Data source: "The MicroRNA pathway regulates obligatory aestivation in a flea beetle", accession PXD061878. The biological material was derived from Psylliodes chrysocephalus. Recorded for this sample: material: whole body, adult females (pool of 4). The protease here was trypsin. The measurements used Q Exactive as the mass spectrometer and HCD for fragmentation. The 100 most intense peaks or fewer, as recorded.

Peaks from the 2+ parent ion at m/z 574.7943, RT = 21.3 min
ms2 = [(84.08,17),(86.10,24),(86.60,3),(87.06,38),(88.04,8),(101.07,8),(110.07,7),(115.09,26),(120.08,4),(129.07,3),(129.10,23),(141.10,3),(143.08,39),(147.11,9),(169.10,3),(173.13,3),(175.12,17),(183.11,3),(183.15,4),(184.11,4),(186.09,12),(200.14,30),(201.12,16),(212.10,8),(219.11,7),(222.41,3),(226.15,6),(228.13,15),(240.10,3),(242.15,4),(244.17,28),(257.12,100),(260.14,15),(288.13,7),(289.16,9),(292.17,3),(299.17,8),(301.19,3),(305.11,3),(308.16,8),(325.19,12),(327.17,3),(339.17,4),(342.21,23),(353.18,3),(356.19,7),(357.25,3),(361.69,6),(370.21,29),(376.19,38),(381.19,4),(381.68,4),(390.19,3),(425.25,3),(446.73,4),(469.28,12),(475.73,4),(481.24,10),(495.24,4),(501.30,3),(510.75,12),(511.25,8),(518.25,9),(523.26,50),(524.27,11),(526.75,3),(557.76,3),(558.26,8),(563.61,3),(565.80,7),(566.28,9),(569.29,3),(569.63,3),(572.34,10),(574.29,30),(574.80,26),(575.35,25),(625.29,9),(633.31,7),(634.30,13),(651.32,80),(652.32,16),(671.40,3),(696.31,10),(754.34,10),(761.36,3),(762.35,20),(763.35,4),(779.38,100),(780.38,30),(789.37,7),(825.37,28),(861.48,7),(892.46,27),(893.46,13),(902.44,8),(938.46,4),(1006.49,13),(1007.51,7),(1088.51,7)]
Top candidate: AANLQQFSNR [0.99]
Modified residues: none | Molecular formula: C48H77N17O16 | Calculated monoisotopic mass: 1147.5734 Da | Mass error: +0.5 ppm | Matched intensity: 62% | Backbone bonds with an ion: 8 of 9 | Protein match: Vinculin (PSYICH_LOCUS3225, A0A9P0G8R2) | Residues: 522-531 | Protein's organism: Psylliodes chrysocephalus | Precursor neutral mass: 1147.574 Da
Matched peaks: 86.10 [Imm-L/I]; 87.06 [Imm-N]; 101.07 [Imm-Q]; 115.09 [a2]; 120.08 [Imm-F]; 143.08 [b2]; 175.12 [y1]; 186.09 [internal AN]; 200.14 [internal NL-28]; 228.13 [internal NL]; 240.10 [b3-17]; 242.15 [internal LQ]; 257.12 [b3]; 289.16 [y2]; 299.17 [internal ANL]; 342.21 [a4]; 353.18 [b4-17]; 356.19 [internal NLQ]; 370.21 [b4]; 376.19 [y3]; 381.19 [y6-18(2+)]; 381.68 [y6-17(2+)]; 390.19 [y6(2+)]; 446.73 [y7(2+)]; 481.24 [b5-17]; 495.24 [y8-17(2+)]; 523.26 [y4]; 524.27 [y4+i]; 566.28 [prec-17(2+)]; 633.31 [y5-18]; 634.30 [y5-17]; 651.32 [y5]; 652.32 [y5+i]; 762.35 [y6-17]; 779.38 [y6]; 780.38 [y6+i]; 892.46 [y7]; 893.46 [y7+i]